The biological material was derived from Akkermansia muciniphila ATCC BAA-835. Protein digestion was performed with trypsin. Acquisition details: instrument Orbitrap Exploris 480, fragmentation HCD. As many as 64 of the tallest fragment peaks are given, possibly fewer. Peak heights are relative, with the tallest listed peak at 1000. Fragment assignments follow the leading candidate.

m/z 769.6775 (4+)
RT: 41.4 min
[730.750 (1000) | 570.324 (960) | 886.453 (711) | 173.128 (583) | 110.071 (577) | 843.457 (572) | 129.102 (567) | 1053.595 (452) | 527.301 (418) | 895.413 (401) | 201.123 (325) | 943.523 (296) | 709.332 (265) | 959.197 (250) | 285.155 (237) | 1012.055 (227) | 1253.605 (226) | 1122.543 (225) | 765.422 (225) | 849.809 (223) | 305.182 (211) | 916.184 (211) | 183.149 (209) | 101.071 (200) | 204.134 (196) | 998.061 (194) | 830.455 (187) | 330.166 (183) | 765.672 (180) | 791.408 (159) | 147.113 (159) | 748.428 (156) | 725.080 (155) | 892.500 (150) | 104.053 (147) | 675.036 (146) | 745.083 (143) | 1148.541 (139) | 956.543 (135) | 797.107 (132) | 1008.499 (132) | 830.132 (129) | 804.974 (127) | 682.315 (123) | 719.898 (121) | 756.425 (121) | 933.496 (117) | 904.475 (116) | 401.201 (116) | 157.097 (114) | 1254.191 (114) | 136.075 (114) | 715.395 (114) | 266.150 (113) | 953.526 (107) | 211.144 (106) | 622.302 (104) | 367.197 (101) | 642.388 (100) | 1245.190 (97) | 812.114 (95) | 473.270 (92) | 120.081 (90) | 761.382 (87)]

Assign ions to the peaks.
y1 at 147.113; y2 at 204.134; y3 at 305.182; y5 at 473.270; y6 at 570.324; y8 at 756.425; y9 at 843.457; y10 at 956.543; y11 at 1053.595; y11++ at 527.301; y20+++ at 730.750; y22+++ at 812.114; y23+++ at 849.809; y24+++ at 892.500; y25+++ at 916.184; y26+++ at 959.197; b2 at 201.123; b3 at 330.166; b4 at 401.201; b6 at 642.388; b8 at 886.453; b13++ at 748.428; b14++ at 804.974; b16++ at 943.523; b17++ at 1012.055; b17+++ at 675.036; b19+++ at 745.083; y1-H2O at 129.102; a2 at 173.128; precursor-NH3++++ at 765.422; PI-CO internal at 183.149; PI internal at 211.144; PPA internal at 266.150; PPAT internal at 367.197; immonium H at 110.071; immonium Y at 136.075; precursor-NH3++++ M+1 at 765.672

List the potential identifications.
SLEAKLEDIRNLLIYNHPISSVPPATGK
Estimated probability: 0.99
Apparently also in the isolation window: GVQMNLWSTGWMK/2 at m/z 769.37, with b2 at 157.097; b3 at 285.155; y5 at 622.302; y6 at 709.332; y7 at 895.413; y8 at 1008.499; y9 at 1122.543